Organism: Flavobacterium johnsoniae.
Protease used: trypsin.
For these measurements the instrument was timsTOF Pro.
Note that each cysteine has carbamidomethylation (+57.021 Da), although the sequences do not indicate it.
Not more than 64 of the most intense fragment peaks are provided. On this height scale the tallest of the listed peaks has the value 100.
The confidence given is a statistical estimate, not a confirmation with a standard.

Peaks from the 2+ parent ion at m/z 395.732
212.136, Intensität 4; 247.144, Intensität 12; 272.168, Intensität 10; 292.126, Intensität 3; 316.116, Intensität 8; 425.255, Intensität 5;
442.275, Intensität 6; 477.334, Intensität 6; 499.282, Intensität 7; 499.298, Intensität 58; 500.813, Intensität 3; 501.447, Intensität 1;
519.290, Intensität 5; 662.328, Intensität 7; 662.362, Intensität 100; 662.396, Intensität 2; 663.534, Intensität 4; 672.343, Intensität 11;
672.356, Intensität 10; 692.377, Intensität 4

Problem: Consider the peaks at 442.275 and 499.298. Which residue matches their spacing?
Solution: Gap of 57.023 observed, consistent with residue mass 57.021 for glycine (G).

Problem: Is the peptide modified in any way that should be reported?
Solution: No, there is none to report.

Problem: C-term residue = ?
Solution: Arginine, written R.

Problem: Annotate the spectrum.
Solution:
- y(2), 272.168
- y(4), 442.275
- y(5), 499.298
- y(6), 662.362
- b(5), 519.290
- y(4)-NH3, 425.255
- int YGA, 292.126

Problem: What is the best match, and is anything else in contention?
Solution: KYGAVPR (confidence 99%)